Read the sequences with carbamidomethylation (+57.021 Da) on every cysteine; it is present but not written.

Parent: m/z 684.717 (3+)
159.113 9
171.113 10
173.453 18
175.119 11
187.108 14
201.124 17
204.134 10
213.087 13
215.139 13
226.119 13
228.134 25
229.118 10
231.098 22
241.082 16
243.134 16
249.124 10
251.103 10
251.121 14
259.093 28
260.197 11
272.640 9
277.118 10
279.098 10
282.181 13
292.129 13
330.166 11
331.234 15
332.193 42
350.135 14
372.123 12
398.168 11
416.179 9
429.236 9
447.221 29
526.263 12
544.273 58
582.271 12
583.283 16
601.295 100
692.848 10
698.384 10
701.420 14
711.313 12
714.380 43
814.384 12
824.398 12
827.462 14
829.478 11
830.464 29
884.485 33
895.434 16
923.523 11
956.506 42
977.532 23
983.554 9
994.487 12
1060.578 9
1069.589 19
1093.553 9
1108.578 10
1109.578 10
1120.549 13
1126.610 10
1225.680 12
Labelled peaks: {"159.113": "a2+", "171.113": "int. GL", "187.108": "b2+", "201.124": "int. SL", "204.134": "y2+", "213.087": "int. PN[Deamidated]", "215.139": "int. LE-CO", "229.118": "int. EV", "243.134": "int. LE", "272.640": "y6++", "282.181": "b3-H2O+", "330.166": "int. SLE", "332.193": "y4+", "398.168": "int. PN[Deamidated]GAG", "429.236": "b4+", "447.221": "y5+", "544.273": "y6+", "601.295": "y7+", "714.380": "y8+", "827.462": "b8+", "884.485": "y10+", "956.506": "b9+", "983.554": "y11+", "1069.589": "b10+", "1225.680": "b12+"}
Likeliest peptide: VSLEVNKGEIVGLLGPN[Deamidated]GAGK
Match confidence: near certain
Modifications: deamidation on N17
Formula: C90H154N24O30
Explained intensity: 51%
Bond coverage: 13 of 20
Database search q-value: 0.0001
Protein: ABC transporter, ATP-binding protein (HMPREF0397_0631, D5RBP6)
Protein's organism: Fusobacterium nucleatum

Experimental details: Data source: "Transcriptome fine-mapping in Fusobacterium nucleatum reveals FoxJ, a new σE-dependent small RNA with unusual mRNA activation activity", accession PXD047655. The sample was taken from Fusobacterium nucleatum subsp. nucleatum ATCC 23726. The sample: strain: ATCC 23726; material: cells; genome: NZ_CP028109.1. The protein sample was treated with trypsin for digestion. The measurements used Orbitrap Fusion as the mass spectrometer and HCD for fragmentation.